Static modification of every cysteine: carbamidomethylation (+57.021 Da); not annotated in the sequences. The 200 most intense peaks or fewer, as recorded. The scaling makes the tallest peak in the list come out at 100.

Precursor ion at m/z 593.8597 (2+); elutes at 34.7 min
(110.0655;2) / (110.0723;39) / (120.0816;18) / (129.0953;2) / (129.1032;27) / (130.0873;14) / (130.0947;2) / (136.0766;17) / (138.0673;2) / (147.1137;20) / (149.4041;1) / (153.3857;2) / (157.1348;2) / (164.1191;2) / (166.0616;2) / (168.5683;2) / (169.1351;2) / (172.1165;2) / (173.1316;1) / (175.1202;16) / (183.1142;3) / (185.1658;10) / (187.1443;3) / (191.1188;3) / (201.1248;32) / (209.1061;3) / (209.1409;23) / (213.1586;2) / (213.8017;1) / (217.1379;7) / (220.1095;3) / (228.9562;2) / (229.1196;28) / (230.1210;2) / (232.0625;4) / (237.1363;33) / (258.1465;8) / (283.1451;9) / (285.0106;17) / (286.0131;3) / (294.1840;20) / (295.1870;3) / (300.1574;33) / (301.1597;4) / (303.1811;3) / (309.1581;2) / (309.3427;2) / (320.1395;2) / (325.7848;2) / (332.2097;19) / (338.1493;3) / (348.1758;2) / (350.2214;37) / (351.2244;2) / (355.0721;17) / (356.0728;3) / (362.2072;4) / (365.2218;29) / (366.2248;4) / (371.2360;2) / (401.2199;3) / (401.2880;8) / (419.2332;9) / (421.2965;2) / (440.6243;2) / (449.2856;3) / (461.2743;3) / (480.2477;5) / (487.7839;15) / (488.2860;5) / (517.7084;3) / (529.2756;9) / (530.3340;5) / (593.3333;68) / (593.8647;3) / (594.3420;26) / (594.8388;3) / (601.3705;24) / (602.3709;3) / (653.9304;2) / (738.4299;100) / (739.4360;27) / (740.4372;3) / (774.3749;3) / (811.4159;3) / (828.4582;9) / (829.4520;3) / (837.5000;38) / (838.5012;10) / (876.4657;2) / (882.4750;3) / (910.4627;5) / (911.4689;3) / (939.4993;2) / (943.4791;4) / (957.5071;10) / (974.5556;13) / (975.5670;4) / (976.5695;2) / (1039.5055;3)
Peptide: LVHVHAELLR, 99%
Mods: none
Molecular formula: C54H91N17O13
Mass error: +5.6 ppm
Explained intensity: 39%
Cleavages seen: 7 of 9
Protein: Huntingtin-interacting protein 1-related protein (HIP1R, O75146)
Location: 457-466
What each peak is: 738.4299 -> y6 | 110.0723 -> immonium H | 837.5000 -> y7 | 350.2214 -> b3 | 739.4360 -> y6 M+1 | 601.3705 -> y5 | 332.2097 -> b3-18 | 175.1202 -> y1 | 487.7839 -> y8^2 | 974.5556 -> y8 | 838.5012 -> y7 M+1 | 185.1658 -> a2 | 401.2880 -> y3 | 488.2860 -> y8^2 M+1 | 530.3340 -> y4 | 975.5670 -> y8 M+1 | 602.3709 -> y5 M+1 | 449.2856 -> b4 | 740.4372 -> y6 M+2 | 338.1493 -> internal HAE | 976.5695 -> y8 M+2 | 421.2965 -> a4 | 320.1395 -> internal HAE-18 | 351.2244 -> b3 M+1 | 213.1586 -> b2

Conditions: Sample from Homo sapiens. MS2 fragmentation method: HCD.